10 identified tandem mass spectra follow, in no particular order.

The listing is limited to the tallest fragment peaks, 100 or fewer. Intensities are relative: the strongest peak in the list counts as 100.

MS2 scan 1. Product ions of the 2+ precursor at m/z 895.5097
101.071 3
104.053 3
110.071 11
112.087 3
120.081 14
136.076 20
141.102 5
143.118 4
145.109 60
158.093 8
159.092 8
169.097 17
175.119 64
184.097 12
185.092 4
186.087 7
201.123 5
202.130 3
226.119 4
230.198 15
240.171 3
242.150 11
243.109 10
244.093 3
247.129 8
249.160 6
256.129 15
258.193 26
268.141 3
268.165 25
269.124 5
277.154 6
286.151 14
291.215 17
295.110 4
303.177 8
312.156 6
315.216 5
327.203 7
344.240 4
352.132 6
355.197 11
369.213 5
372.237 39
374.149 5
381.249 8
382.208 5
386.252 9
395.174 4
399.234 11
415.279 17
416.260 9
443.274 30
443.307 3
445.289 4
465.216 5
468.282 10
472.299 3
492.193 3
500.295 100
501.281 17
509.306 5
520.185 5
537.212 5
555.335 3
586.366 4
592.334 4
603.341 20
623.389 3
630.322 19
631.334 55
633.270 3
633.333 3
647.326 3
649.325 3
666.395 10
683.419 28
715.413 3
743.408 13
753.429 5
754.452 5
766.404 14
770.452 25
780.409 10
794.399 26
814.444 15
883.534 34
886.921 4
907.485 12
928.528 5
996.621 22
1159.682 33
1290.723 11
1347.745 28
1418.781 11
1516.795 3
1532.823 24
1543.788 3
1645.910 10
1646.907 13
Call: (+144.10)-INAGMYILSPAVLQR
Probability: 99%
PTMs: an iTRAQ 4-plex tag on the N-terminus; Precursor error: +0.4 ppm; Intensity explained: 76%; Protein match: Mannose-1-phosphate guanylyltransferase catalytic subunit beta (Gmppb, Q8BTZ7)
Annotation: y1 175.119, y2 303.177, y3 416.260, y5 586.366, y6 683.419, y7 770.452, y8 883.534, y9 996.621, y10 1159.682, y11 1290.723, y12 1347.745, y13 1418.781, y14 1532.823, b1 258.193, b2 372.237, b3 443.274, b4 500.295, b5 631.334, b6 794.399, b7 907.485, y1-NH3 158.093, y2-NH3 286.151, y3-NH3 399.234, y6-NH3 666.395, y7-NH3 753.429, a1 230.198, a2 344.240, a3 415.279, a4 472.299, a5 603.341, a6 766.404, int. PA-CO 141.102, int. PA 169.097, int. SP 185.092, int. NA 186.087, int. LS 201.123, int. LQ 242.150, int. NAG 243.109, int. YI-CO 249.160, int. SPA 256.129, int. PAV 268.165, int. YI 277.154, int. MY 295.110, int. GMY 352.132, int. SPAV 355.197, int. LSPA 369.213, int. NAGM 374.149, int. PAVL 381.249, int. GMYI 465.216, int. PAVLQ 509.306, Q immonium 101.071, M immonium 104.053, R-NH3 immonium 112.087, Y immonium 136.076, cleaved tag 145.109

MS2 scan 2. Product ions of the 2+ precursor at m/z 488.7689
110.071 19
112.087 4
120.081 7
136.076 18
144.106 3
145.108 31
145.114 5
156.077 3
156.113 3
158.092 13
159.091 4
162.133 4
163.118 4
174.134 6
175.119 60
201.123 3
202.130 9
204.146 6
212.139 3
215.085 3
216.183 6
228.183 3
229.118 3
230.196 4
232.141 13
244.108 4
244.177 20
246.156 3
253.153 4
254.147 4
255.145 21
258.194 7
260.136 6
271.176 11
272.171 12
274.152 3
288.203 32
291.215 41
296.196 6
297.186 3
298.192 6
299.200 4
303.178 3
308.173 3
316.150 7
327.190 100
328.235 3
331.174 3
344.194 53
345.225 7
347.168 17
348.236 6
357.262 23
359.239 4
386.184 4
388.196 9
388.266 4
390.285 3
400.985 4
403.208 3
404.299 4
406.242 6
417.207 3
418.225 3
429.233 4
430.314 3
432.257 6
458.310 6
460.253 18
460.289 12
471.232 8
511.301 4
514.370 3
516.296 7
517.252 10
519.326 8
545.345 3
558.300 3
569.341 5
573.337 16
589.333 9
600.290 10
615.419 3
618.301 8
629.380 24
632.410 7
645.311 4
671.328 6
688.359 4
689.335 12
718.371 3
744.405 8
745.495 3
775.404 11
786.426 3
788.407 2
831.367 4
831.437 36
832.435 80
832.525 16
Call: (+144.10)-GWETAIR
Probability: 99%
PTMs: an iTRAQ 4-plex tag on the N-terminus; Precursor error: -2.8 ppm; Intensity explained: 24%; Protein match: Serine/threonine-protein kinase D2 (Prkd2, Q8BZ03)
Annotation: y1 175.119, y2 288.203, y3 359.239, y4 460.289, y5 589.333, y6 775.404, b1 202.130, b3 517.252, b4 618.301, b5 689.335, y1-NH3 158.092, y2-NH3 271.176, b4-H2O 600.290, b5-H2O 671.328, a1 174.134, R-NH3 immonium 112.087, W immonium 159.091, cleaved tag 145.108

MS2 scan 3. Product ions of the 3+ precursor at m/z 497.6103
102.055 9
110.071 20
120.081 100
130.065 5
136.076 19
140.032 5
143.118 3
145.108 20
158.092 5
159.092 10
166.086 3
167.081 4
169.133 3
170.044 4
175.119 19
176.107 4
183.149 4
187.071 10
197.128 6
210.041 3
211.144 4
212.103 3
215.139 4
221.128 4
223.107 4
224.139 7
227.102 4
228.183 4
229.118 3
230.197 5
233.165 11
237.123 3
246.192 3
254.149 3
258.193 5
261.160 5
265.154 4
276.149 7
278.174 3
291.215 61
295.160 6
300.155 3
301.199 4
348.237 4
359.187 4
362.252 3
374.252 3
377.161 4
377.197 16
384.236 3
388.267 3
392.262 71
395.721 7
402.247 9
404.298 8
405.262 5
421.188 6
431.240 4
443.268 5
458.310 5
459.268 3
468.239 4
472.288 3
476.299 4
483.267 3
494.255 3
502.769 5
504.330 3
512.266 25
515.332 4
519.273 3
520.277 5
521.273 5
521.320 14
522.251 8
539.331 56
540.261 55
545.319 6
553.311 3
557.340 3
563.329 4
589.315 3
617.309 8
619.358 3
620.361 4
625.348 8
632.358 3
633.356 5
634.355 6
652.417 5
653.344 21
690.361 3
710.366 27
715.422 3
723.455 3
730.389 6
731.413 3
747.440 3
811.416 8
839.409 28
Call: (+144.10)-MTYIGEIFTK(+144.10)
Probability: 99%
PTMs: an iTRAQ 4-plex tag on the N-terminus and an iTRAQ 4-plex tag on K10; Precursor error: -0.2 ppm; Intensity explained: 63%
Annotation: y1 291.215, y2 392.262, y3 539.331, y4 652.417, b1 276.149, b2 377.197, b3 540.261, b4 653.344, b5 710.366, b6 839.409, y2-H2O 374.252, y3-H2O 521.320, b2-H2O 359.187, b3-H2O 522.251, a3 512.266, a4 625.348, a6 811.416, int. GE 187.071, int. IF-CO 233.165, int. IF 261.160, int. IGE 300.155, E immonium 102.055, F immonium 120.081, Y immonium 136.076, cleaved tag 145.108

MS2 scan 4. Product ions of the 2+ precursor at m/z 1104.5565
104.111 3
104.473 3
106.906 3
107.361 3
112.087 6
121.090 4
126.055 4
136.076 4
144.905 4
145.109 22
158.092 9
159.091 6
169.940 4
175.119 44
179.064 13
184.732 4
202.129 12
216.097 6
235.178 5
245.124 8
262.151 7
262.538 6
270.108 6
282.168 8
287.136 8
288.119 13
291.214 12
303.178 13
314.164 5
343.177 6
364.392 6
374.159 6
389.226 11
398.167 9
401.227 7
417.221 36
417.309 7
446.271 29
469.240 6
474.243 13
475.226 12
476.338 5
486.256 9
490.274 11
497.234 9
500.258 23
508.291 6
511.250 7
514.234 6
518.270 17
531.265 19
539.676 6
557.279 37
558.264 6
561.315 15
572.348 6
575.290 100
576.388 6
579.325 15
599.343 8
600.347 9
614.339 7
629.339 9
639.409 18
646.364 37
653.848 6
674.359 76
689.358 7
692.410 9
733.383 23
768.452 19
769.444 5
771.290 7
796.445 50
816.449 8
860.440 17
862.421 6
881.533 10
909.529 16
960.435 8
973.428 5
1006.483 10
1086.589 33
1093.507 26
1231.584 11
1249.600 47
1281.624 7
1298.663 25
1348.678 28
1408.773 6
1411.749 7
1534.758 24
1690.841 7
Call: (+144.10)-GTNTGVWVGVSGSEASEALSR
Probability: 99%
PTMs: an iTRAQ 4-plex tag on the N-terminus; Precursor error: +2.0 ppm; Intensity explained: 58%; Protein match: Fatty acid synthase (Fasn, P19096)
Annotation: y1 175.119, y2 262.151, y4 446.271, y7 733.383, y8 862.421, y10 1006.483, y11 1093.507, y13 1249.600, y14 1348.678, y15 1534.758, y17 1690.841, b1 202.129, b2 303.178, b3 417.221, b4 518.270, b5 575.290, b6 674.359, b7 860.440, y1-NH3 158.092, y2-NH3 245.124, y13-H2O 1231.584, b4-H2O 500.258, b5-H2O 557.279, b5-NH3 558.264, a3 389.226, a4 490.274, a6 646.364, int. TN 216.097, int. SEA-H2O 270.108, int. SEA 288.119, int. GVW 343.177, R-NH3 immonium 112.087, W immonium 159.091, cleaved tag 145.109

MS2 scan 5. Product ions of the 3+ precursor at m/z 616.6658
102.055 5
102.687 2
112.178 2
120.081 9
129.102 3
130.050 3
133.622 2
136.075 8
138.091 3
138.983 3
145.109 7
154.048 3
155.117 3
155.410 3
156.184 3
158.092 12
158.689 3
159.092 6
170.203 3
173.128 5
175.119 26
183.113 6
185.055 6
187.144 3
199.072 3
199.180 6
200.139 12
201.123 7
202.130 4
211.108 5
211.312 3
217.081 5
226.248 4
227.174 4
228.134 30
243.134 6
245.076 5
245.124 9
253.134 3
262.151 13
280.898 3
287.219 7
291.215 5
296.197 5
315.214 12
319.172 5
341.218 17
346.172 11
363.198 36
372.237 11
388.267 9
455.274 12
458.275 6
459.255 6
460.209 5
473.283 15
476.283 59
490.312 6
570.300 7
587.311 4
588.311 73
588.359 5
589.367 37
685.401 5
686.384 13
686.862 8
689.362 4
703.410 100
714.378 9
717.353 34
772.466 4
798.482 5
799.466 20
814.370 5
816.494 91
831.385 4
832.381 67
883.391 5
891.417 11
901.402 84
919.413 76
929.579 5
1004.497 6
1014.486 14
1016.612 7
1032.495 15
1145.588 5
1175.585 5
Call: (+144.10)-GLGTDEDSILNLLTSR
Probability: 99%
PTMs: an iTRAQ 4-plex tag on the N-terminus; Precursor error: -0.1 ppm; Intensity explained: 86%; Protein match: Annexin A5 (Anxa5, P48036)
Annotation: y1 175.119, y2 262.151, y3 363.198, y4 476.283, y5 589.367, y6 703.410, y7 816.494, y8 929.579, y9 1016.612, b1 202.130, b2 315.214, b3 372.237, b4 473.283, b5 588.311, b6 717.353, b7 832.381, b8 919.413, b9 1032.495, b10 1145.588, y1-NH3 158.092, y2-NH3 245.124, y3-NH3 346.172, y4-H2O 458.275, y4-NH3 459.255, y6-H2O 685.401, y6-NH3 686.384, y7-H2O 798.482, y7-NH3 799.466, b4-H2O 455.274, b5-H2O 570.300, b7-H2O 814.370, b8-H2O 901.402, b9-H2O 1014.486, a2 287.219, a6 689.362, a8 891.417, a9 1004.497, int. SI-CO 173.128, int. SI-H2O 183.113, int. TD-H2O 199.072, int. IL-CO 199.180, int. LN-CO 200.139, int. SI 201.123, int. TD 217.081, int. IL 227.174, int. LN 228.134, int. DE 245.076, int. ILN 341.218, E immonium 102.055, cleaved tag 145.109

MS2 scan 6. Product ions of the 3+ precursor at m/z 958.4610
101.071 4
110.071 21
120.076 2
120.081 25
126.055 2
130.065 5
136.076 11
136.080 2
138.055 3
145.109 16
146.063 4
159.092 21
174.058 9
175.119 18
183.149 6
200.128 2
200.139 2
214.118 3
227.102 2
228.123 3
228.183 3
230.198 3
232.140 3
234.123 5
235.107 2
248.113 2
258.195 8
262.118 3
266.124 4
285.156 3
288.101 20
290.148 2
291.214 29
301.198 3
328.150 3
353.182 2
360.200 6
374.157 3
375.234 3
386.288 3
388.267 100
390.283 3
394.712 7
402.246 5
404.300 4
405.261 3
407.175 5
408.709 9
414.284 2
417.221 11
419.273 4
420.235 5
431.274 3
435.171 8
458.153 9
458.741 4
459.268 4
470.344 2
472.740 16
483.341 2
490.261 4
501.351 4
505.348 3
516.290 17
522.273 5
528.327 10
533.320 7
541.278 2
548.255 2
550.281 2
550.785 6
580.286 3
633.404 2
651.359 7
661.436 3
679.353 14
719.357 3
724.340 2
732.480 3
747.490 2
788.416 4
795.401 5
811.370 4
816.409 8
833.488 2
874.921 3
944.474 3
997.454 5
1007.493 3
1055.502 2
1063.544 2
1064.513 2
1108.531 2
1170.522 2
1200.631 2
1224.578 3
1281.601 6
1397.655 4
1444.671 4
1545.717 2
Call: (+144.10)-SQVGYHQVGVETYGGGIWSTWFDR
Probability: 99%
PTMs: an iTRAQ 4-plex tag on the N-terminus; Precursor error: -2.7 ppm; Intensity explained: 39%
Annotation: y1 175.119, y2 290.148, y5 724.340, y6 811.370, y7 997.454, y10 1224.578, y11 1281.601, y12 1444.671, y13 1545.717, b1 232.140, b2 360.200, b3 459.268, b4 516.290, b5 679.353, b6 816.409, b6^2 408.709, b7 944.474, b7^2 472.740, b8^2 522.273, b9^2 550.785, a3 431.274, a5 651.359, a6 788.416, int. QVG 285.156, Q immonium 101.071, H immonium 110.071, F immonium 120.081, Y immonium 136.076, W immonium 159.092, cleaved tag 145.109

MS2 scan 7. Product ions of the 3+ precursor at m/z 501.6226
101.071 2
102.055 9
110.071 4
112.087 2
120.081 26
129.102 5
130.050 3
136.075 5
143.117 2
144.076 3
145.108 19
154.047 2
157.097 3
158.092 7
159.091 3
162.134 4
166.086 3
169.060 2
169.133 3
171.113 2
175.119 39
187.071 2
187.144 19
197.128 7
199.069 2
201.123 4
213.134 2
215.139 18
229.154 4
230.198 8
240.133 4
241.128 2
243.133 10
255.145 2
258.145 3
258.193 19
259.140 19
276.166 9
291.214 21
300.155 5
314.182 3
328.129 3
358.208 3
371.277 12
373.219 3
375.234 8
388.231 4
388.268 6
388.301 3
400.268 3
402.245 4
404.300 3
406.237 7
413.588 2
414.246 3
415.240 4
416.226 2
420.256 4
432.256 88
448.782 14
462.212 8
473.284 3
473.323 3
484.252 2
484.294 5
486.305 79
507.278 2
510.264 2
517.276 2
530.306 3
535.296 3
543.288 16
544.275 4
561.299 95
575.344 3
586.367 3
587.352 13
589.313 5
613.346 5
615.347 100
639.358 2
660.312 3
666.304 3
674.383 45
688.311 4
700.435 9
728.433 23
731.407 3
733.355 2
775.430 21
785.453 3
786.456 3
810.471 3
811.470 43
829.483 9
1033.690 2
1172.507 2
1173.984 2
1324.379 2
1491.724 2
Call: (+144.10)-LLDELTLEGVTR
Probability: 99%
PTMs: an iTRAQ 4-plex tag on the N-terminus; Precursor error: -0.9 ppm; Intensity explained: 76%; Protein match: NAD-dependent protein deacetylase sirtuin-2 (Sirt2, Q8VDQ8)
Annotation: y1 175.119, y2 276.166, y3 375.234, y4 432.256, y5 561.299, y6 674.383, y7 775.430, b1 258.193, b2 371.277, b3 486.305, b4 615.347, b5 728.433, b6 829.483, y1-NH3 158.092, y2-NH3 259.140, y3-NH3 358.208, y4-H2O 414.246, y5-H2O 543.288, y5-NH3 544.275, b6-H2O 811.470, a1 230.198, a4 587.352, a5 700.435, int. GV-CO 129.102, int. GV 157.097, int. EG-H2O 169.060, int. EG 187.071, int. LT-CO 187.144, int. LT-H2O 197.128, int. VT 201.123, int. LT 215.139, int. GVT-H2O 240.133, int. EL 243.133, int. GVT 258.145, int. LEG 300.155, E immonium 102.055, R-NH3 immonium 112.087, cleaved tag 145.108

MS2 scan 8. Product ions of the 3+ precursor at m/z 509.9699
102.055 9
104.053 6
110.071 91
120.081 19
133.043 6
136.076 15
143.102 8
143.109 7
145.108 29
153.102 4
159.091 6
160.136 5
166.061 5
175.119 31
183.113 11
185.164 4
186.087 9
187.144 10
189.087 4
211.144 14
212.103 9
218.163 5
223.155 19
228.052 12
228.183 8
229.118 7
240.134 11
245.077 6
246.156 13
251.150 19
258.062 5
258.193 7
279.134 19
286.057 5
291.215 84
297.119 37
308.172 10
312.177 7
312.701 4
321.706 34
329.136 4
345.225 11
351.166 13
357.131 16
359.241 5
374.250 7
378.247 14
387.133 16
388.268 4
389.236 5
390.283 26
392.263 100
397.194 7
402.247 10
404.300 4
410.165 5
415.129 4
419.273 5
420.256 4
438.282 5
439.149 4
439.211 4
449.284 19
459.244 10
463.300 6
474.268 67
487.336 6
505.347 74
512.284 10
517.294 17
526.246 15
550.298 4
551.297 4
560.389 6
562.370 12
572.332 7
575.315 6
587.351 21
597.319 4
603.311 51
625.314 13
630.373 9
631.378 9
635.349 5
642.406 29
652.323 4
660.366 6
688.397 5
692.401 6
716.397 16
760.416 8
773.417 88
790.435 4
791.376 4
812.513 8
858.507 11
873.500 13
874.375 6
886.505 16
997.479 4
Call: (+144.10)-TLDELGIHLTK(+144.10)
Probability: 99%
PTMs: an iTRAQ 4-plex tag on the N-terminus and an iTRAQ 4-plex tag on K11; Precursor error: -2.2 ppm; Intensity explained: 57%; Protein match: 116 kDa U5 small nuclear ribonucleoprotein component (Eftud2, O08810)
Annotation: y1 291.215, y2 392.263, y3 505.347, y4 642.406, y4^2 321.706, y5^2 378.247, y6 812.513, y7^2 463.300, b1 246.156, b2 359.241, b3 474.268, b4 603.311, b5 716.397, b6 773.417, b7 886.505, b8^2 512.284, y2-H2O 374.250, y3-H2O 487.336, y4-H2O^2 312.701, a1 218.163, a4 575.315, a5 688.397, a7 858.507, int. IH-CO 223.155, int. LD 229.118, int. DE 245.077, int. IH 251.150, int. GIH 308.172, E immonium 102.055, H immonium 110.071, cleaved tag 145.108

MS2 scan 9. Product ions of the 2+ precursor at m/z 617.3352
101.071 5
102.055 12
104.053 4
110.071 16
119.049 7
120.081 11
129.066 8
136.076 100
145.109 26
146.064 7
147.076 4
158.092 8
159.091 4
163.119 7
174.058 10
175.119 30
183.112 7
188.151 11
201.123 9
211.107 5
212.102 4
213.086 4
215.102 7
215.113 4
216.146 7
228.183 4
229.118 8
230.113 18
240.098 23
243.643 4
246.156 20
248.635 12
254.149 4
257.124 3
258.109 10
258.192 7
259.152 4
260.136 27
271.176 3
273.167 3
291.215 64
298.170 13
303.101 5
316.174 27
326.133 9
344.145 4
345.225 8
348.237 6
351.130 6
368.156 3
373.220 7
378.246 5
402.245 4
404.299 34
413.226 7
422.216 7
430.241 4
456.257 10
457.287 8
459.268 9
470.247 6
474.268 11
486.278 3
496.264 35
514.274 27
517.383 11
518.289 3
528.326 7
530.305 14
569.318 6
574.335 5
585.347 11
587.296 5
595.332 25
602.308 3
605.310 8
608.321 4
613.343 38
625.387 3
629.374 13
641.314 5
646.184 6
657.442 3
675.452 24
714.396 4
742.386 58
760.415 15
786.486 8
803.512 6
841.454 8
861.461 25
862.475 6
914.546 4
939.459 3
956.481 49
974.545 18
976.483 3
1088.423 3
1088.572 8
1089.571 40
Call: (+144.10)-DITMVAGGLGR
Probability: 90%
PTMs: an iTRAQ 4-plex tag on the N-terminus; Precursor error: -8.9 ppm; Intensity explained: 20%; Protein match: V-type proton ATPase subunit S1 (Atp6ap1, Q9R1Q9)
Annotation: y1 175.119, y3 345.225, y4 402.245, y5 459.268, y6 530.305, y7 629.374, y8 760.415, y9 861.461, y10 974.545, b1 260.136, b2 373.220, b3 474.268, b4 605.310, y1-NH3 158.092, y2-NH3 215.113, b3-H2O 456.257, b4-H2O 587.296, M immonium 104.053, cleaved tag 145.109

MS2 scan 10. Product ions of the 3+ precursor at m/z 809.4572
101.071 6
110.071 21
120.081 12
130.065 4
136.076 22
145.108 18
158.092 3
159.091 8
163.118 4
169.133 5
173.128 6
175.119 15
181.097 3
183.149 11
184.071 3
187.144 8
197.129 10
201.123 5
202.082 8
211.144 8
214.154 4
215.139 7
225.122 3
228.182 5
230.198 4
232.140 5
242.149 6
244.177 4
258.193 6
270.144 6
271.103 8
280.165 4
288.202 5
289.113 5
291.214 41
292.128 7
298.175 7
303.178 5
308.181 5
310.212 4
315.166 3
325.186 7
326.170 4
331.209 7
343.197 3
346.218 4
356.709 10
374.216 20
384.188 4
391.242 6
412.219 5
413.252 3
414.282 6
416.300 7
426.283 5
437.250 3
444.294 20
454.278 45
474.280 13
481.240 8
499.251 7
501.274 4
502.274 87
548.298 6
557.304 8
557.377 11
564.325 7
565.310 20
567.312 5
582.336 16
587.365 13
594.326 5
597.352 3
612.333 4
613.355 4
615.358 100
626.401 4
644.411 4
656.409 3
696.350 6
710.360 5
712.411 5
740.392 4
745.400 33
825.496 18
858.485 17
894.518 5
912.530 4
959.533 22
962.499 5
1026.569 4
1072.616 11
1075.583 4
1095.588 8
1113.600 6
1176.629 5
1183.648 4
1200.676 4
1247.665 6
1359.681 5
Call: (+144.10)-SAAQLPLSNSLQLTLYQYK(+144.10)
Probability: 99%
PTMs: an iTRAQ 4-plex tag on the N-terminus and an iTRAQ 4-plex tag on K19; Precursor error: +1.5 ppm; Intensity explained: 71%; Protein match: Prostaglandin E synthase 2 (Ptges2, Q8BWM0)
Annotation: y1 291.214, y2 454.278, y3 582.336, y4 745.400, y5 858.485, y6 959.533, y7 1072.616, y8 1200.676, b1 232.140, b2 303.178, b3 374.216, b4 502.274, b5 615.358, b6 712.411, b7 825.496, b8 912.530, b9 1026.569, b10 1113.600, y2-NH3 437.250, y3-H2O 564.325, y3-NH3 565.310, y8-NH3 1183.648, b5-H2O 597.352, b8-H2O 894.518, b10-H2O 1095.588, a3 346.218, a4 474.280, a5 587.365, int. LS-CO 173.128, int. LP-CO 183.149, int. SN-H2O 184.071, int. LT-CO 187.144, int. LT-H2O 197.129, int. LS 201.123, int. SN 202.082, int. LP 211.144, int. QL-CO 214.154, int. LT 215.139, int. QL 242.149, int. SNS-H2O 271.103, int. PLS-H2O 280.165, int. SNS 289.113, int. YQ 292.128, int. PLS 298.175, int. LSN 315.166, int. QLT-H2O 325.186, int. QLT 343.197, int. PLSN 412.219, int. PLSNS 499.251, int. PLSNSL 612.333, Q immonium 101.071, Y immonium 136.076, cleaved tag 145.108

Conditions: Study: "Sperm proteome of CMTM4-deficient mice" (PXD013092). The sample under study is from Mus musculus. Conditions of this sample: material: sperm; itraq mix: Cmtm4 knockout and wild type. Proteolytic enzyme: trypsin. Run on Q Exactive.